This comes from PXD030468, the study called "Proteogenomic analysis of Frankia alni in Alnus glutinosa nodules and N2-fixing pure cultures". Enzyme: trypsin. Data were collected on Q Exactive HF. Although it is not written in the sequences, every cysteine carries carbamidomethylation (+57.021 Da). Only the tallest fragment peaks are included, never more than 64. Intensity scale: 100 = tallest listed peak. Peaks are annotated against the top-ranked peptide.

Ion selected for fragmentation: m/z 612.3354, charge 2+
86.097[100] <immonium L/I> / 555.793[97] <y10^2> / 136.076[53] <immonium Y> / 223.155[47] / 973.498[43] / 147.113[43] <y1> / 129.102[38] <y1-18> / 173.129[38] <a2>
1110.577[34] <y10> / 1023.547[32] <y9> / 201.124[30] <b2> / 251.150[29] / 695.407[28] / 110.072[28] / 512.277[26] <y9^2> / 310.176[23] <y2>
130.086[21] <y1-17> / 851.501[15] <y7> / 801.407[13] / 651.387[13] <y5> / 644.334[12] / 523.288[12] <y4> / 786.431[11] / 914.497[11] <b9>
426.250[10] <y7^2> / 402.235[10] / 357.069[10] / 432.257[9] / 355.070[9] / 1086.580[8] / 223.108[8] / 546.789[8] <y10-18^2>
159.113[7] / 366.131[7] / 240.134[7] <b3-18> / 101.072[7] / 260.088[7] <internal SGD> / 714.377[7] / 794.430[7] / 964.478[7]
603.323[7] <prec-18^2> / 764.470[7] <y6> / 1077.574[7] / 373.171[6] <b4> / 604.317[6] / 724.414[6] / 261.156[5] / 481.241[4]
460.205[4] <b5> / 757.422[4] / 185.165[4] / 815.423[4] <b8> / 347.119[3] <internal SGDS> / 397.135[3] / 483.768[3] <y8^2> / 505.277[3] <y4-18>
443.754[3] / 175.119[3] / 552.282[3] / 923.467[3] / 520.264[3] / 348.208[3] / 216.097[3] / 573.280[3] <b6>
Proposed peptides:
  ISGDSLKNVYK (99%)
Formula: C54H90N14O18; Order not fixed by the main ion series: none